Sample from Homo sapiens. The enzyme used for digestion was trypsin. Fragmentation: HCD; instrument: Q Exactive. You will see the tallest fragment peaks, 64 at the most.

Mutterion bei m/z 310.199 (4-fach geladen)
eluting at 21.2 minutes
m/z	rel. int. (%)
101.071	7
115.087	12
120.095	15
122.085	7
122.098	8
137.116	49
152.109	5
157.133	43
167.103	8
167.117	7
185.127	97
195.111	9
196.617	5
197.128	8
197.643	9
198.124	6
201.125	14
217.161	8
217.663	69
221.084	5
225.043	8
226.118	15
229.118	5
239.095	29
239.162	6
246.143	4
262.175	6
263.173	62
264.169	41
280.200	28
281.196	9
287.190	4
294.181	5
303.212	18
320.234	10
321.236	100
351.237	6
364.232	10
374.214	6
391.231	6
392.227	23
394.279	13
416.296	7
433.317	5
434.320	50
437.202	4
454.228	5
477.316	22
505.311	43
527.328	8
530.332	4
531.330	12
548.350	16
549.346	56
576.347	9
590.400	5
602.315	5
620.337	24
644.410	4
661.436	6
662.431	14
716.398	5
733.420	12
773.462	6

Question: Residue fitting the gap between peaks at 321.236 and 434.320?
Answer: A gap of 113.084 fits leucine or isoleucine (L/I), residue mass 113.084.

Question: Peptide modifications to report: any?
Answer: Yes, report a heavy SILAC label on R3, a heavy SILAC label on K9 and a heavy SILAC label on R10.

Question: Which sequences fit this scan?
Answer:
- AIR[Label:13C(6)15N(4)]PQIDLK[Label:13C(6)15N(2)]R[Label:13C(6)15N(4)] (confidence 99%)

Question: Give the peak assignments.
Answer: immonium Q (101.071); a2 (157.133); b2-H2O (167.117); b2 (185.127); int. PQ-CO (198.124); int. ID-CO (201.125); y3++ (217.663); int. PQ (226.118); int. ID (229.118); y6+++ (264.169); int. IR[Label:13C(6)15N(4)] (280.200); y2 (321.236); b3 (351.237); int. R[Label:13C(6)15N(4)]PQ (392.227); y3 (434.320); int. PQID (454.228); int. IR[Label:13C(6)15N(4)]PQ (505.311); b9++ (527.328); a5 (548.350); y4 (549.346); b5 (576.347); y5 (662.431); y6-NH3 (773.462)

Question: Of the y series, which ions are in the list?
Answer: y2, y3, y4, y5 and y6.

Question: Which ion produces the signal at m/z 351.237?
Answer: You are looking at b3 at m/z 351.237, which corresponds to the first 3 residues (AIR), charge 1+.

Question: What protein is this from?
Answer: DNA-dependent protein kinase catalytic subunit (PRKDC, P78527), residues 255 to 264.

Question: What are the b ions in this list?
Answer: b2, b3, b5 and b9.